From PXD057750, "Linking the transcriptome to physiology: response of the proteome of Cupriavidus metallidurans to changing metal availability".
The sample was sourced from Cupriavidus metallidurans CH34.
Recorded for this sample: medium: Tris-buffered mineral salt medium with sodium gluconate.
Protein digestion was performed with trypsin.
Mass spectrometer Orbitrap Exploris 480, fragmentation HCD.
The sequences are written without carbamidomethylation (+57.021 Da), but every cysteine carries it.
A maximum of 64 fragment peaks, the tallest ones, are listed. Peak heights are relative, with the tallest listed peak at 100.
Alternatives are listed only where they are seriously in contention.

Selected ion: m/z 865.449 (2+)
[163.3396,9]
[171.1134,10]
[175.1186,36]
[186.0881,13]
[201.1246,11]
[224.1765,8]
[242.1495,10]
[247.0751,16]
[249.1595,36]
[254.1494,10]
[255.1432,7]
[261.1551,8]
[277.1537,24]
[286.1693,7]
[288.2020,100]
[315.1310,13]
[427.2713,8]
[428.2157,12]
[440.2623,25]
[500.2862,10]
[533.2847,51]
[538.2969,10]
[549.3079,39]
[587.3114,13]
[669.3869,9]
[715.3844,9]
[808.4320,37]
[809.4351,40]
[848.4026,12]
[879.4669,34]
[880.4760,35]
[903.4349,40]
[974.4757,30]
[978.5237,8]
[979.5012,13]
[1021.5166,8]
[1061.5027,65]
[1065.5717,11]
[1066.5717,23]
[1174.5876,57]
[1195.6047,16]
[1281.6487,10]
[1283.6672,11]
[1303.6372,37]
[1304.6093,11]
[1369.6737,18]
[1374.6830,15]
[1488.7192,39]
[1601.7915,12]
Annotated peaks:
m/z 175.1186: y1+
m/z 288.2020: y2+
m/z 500.2862: y4+
m/z 587.3114: y5+
m/z 715.3844: y6+
m/z 903.4349: y8+
m/z 974.4757: y9+
m/z 1061.5027: y10+
m/z 1174.5876: y11+
m/z 1303.6372: y12+
m/z 1374.6830: y13+
m/z 1488.7192: y14+
m/z 1601.7915: y15+
m/z 427.2713: b4+
m/z 669.3869: b6+
m/z 224.1765: b2-H2O+
m/z 538.2969: b5-H2O+
m/z 186.0881: int(NA)
m/z 201.1246: int(LS)
m/z 315.1310: int(NAE)
m/z 428.2157: int(LNAE)
Hits: {"KLNAELSAGMQSPDIR": "near certain"}
Formula: C72H124N22O25S
Matched intensity: 50%
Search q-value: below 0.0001
Protein: Extra-cytoplasmic Solute Receptor (bug, Q1LIS8)
Taxon: Cupriavidus metallidurans
Precursor neutral mass: 1728.883 Da
Stretches of unproven order: G9-M10, P13-D14
Another precursor seems to contribute: MDISSESVAPAAEPAPR (2+, m/z 864.42): b2+ 247.0751, y4+ 440.2623, y8+ 808.4320, y9+ 879.4669, y11+ 1065.5717, y13+ 1281.6487